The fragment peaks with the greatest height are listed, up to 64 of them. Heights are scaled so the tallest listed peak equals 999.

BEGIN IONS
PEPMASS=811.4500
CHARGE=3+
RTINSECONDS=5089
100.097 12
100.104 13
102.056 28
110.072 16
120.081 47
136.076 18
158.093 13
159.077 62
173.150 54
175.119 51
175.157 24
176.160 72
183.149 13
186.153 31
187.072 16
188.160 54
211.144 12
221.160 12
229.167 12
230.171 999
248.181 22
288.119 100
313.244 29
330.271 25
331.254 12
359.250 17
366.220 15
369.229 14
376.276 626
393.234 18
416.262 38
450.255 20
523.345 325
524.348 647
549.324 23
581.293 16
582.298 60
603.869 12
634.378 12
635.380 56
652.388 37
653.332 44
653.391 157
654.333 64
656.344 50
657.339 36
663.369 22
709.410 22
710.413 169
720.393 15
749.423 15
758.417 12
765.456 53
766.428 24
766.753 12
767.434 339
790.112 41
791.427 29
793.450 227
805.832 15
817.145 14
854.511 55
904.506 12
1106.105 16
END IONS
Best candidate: [+229.1629]-YGVNQLEEM[+15.9949]LRPLVEAGLR (90%)
Mods: a TMT 6/10/11-plex tag on the N-terminus and oxidation on M9
Molecular formula: C104[13C]4H179N28[15N]O32S
Theoretical neutral mass: 2431.3096 Da
Precursor error: +7.6 ppm
Protein match: Delta-aminolevulinic acid dehydratase (Alad, P10518)
Location: 56-74
Protein's organism: Mus musculus
Order not fixed by the main ion series: E7-R11, P12-E15, A16-L18
Peak annotations: y1 at 175.119; y4 at 416.262; y8 at 854.511; b1 at 393.234; b2 at 450.255; b3 at 549.324; b4 at 663.369; b5 at 791.427; b6 at 904.506; y1-NH3 at 158.093; precursor-CH4SO 3+ at 790.112; imm(E) at 102.056; imm(Y) at 136.076; intact tag at 230.171

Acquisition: The biological material was derived from Mus musculus. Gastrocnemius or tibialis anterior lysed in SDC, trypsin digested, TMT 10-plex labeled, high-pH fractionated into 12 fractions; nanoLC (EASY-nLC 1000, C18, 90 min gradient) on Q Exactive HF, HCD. Sample conditions: material: skeletal muscle. Digestion of the proteins employed trypsin. Run on Q Exactive HF.